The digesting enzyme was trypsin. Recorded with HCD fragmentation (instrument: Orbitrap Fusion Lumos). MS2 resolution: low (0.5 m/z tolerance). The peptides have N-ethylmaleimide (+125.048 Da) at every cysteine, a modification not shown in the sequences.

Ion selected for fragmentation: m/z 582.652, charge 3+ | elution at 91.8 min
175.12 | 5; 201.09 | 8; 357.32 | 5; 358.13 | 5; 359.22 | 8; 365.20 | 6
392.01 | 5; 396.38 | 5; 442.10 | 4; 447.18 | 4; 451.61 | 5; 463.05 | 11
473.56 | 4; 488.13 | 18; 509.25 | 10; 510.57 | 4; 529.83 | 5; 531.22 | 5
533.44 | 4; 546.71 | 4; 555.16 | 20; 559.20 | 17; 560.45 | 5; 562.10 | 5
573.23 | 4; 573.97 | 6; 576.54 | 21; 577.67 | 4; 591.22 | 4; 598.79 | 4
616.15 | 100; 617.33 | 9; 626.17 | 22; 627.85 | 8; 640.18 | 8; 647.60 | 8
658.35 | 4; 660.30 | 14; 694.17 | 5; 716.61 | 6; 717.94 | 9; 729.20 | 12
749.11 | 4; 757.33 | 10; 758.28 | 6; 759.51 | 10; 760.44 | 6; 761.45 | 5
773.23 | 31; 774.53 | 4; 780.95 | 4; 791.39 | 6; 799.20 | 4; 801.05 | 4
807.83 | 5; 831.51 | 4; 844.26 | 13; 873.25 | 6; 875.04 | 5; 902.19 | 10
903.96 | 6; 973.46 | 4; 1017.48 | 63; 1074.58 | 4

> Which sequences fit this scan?
KAELIAFEDLGAEALR
Certainty: 0.99

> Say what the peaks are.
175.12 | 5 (?); 201.09 | 8 (?); 357.32 | 5 (?); 358.13 | 5 (?); 359.22 | 8 (?); 365.20 | 6 (?)
392.01 | 5 (?); 396.38 | 5 (?); 442.10 | 4 (b4); 447.18 | 4 (?); 451.61 | 5 (b8 2+); 463.05 | 11 (?)
473.56 | 4 (?); 488.13 | 18 (y4); 509.25 | 10 (b9 2+); 510.57 | 4 (?); 529.83 | 5 (?); 531.22 | 5 (?)
533.44 | 4 (?); 546.71 | 4 (?); 555.16 | 20 (b5); 559.20 | 17 (y5); 560.45 | 5 (?); 562.10 | 5 (?)
573.23 | 4 (?); 573.97 | 6 (?); 576.54 | 21 (precursor-H2O 3+); 577.67 | 4 (?); 591.22 | 4 (?); 598.79 | 4 (?)
616.15 | 100 (y6); 617.33 | 9 (y6 isotope); 626.17 | 22 (b6); 627.85 | 8 (?); 640.18 | 8 (?); 647.60 | 8 (?)
658.35 | 4 (?); 660.30 | 14 (?); 694.17 | 5 (b13 2+); 716.61 | 6 (?); 717.94 | 9 (?); 729.20 | 12 (y7)
749.11 | 4 (?); 757.33 | 10 (?); 758.28 | 6 (?); 759.51 | 10 (?); 760.44 | 6 (?); 761.45 | 5 (?)
773.23 | 31 (b7); 774.53 | 4 (?); 780.95 | 4 (?); 791.39 | 6 (?); 799.20 | 4 (?); 801.05 | 4 (?)
807.83 | 5 (?); 831.51 | 4 (?); 844.26 | 13 (y8); 873.25 | 6 (?); 875.04 | 5 (?); 902.19 | 10 (b8)
903.96 | 6 (?); 973.46 | 4 (y9); 1017.48 | 63 (b9); 1074.58 | 4 (?)

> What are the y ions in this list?
y4, y5, y6, y7, y8 and y9.

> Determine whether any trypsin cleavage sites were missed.
Total missed: 1 (after K1).

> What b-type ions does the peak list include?
b4, b5, b6, b7, b8, b9 and b13.

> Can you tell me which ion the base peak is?
The m/z 616.15 peak is y6, meaning the last 6 residues (GAEALR), charge 1+.